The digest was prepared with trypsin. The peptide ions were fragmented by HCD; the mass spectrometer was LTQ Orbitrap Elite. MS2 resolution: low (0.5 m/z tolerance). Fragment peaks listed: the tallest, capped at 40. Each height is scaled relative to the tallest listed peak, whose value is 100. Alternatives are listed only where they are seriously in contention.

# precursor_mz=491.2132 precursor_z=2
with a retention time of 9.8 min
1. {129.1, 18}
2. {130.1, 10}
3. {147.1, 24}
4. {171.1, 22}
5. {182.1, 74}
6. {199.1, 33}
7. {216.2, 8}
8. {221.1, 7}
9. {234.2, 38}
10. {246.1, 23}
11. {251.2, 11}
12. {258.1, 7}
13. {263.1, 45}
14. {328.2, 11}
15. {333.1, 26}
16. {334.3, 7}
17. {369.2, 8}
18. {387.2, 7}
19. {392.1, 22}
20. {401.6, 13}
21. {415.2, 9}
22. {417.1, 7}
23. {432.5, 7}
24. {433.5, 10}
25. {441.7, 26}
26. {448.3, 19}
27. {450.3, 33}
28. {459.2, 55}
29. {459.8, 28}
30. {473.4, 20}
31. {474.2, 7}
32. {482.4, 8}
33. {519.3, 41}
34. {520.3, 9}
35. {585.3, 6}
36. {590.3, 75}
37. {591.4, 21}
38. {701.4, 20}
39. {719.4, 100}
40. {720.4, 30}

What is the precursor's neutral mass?
The neutral mass is 980.412 Da, from (m/z − 1.00728) × 2.

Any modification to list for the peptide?
Yes, oxidation on M2.

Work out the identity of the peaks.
{"719.4": "y7", "590.3": "y6", "263.1": "b2", "519.3": "y5", "234.2": "y2", "720.4": "y7 isotope", "333.1": "y3", "147.1": "y1", "246.1": "b2-NH3", "392.1": "b3", "591.4": "y6 isotope", "701.4": "y7-H2O", "448.3": "y4", "129.1": "y1-H2O", "251.2": "y5-H2O++", "520.3": "y5 isotope", "482.4": "parent-H2O++", "216.2": "y2-H2O"}

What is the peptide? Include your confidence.
DM[Oxidation]EAADVSK (very strong)

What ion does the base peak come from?
Peak m/z 719.4 -> y7: the last 7 residues (EAADVSK), charge 1+.

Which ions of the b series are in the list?
b2 and b3.